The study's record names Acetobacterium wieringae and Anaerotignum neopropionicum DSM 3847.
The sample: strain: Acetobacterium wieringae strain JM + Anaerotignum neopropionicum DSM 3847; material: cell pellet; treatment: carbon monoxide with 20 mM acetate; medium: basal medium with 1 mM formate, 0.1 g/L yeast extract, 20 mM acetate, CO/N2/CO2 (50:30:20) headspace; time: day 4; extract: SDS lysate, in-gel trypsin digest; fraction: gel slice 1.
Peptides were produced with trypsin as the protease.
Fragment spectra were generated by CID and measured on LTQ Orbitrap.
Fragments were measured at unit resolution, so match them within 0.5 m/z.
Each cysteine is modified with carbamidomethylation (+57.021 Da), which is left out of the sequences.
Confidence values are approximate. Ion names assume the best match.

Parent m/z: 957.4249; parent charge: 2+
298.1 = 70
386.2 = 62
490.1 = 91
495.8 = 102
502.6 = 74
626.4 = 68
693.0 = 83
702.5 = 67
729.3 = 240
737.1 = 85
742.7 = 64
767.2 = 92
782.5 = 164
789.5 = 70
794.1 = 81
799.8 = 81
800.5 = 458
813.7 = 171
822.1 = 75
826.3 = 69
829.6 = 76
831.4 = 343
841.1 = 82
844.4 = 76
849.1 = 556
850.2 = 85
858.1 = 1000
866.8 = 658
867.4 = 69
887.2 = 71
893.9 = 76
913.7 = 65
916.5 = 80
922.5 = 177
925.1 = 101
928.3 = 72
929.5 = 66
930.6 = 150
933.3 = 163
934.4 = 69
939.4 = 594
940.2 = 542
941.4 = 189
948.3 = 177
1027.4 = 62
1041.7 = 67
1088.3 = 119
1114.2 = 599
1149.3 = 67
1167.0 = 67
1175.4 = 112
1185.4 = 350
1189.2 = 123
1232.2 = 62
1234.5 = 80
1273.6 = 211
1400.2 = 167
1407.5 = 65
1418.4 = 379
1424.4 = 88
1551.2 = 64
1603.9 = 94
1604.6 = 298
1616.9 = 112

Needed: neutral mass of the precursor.
Subtract 1.00728 from the m/z and multiply the result by 2: 1912.835 Da.

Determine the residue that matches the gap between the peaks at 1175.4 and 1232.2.
Gap 56.8: glycine (G), residue mass 57.0.

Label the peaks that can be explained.
b3	298.1
y4	495.8
b7	729.3
b8-H2O	782.5
b8	800.5
y8	826.3
b9	887.2
y9	940.2
y9 13C	941.4
prec-H2O^2+	948.3
y10	1027.4
b11	1088.3
y11	1114.2
b12	1175.4
y12	1185.4
b13	1232.2
b15	1418.4
b16	1604.6

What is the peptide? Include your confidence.
1) SPLTGCIASSNSGGEWGAY (0.99)

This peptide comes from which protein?
Aldehyde ferredoxin oxidoreductase family protein (ydhV_3, A0A1F2PH26, Acetobacterium wieringae), residues 83 to 101; number of other genes with the same peptide: 1.

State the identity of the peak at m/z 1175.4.
The peak at m/z 1175.4 is b12: the first 12 residues (SPLTGCIASSNS), charge 1+.